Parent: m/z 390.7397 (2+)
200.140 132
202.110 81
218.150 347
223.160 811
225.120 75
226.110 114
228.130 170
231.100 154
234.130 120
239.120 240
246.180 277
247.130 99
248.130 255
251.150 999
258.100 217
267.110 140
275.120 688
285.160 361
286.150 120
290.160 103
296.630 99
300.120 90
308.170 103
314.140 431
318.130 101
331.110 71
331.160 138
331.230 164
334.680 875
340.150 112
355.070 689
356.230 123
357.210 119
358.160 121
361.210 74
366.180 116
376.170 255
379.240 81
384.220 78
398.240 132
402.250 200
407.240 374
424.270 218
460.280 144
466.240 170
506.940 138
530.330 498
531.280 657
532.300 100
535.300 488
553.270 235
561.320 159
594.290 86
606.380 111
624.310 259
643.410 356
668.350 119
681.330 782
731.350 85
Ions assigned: {"246.180": "y2", "530.330": "y5", "643.410": "y6", "251.150": "b2", "308.170": "b3", "407.240": "b4", "535.300": "b5", "356.230": "y3-H2O", "357.210": "y3-NH3", "290.160": "b3-H2O", "398.240": "internal LGVQ"}
Matches:
#1 HLGVQVK (95%)
Theoretical neutral mass: 779.4654 Da
Precursor error: -0.7 ppm
Matched intensity: 24%
Backbone bonds with an ion: 5 of 6
Source protein: Dolichyl-diphosphooligosaccharide--protein glycosyltransferase subunit 1 (Rpn1, P07153)
Protein positions: 81-87
Precursor neutral mass: 779.465 Da
Termini: one end was not made by the enzyme
Order not fixed by the main ion series: V6-K7

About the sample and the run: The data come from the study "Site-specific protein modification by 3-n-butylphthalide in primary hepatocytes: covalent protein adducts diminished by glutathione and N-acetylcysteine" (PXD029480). Derived from Rattus norvegicus. Digest: trypsin. MS instrument: Q Exactive HF-X.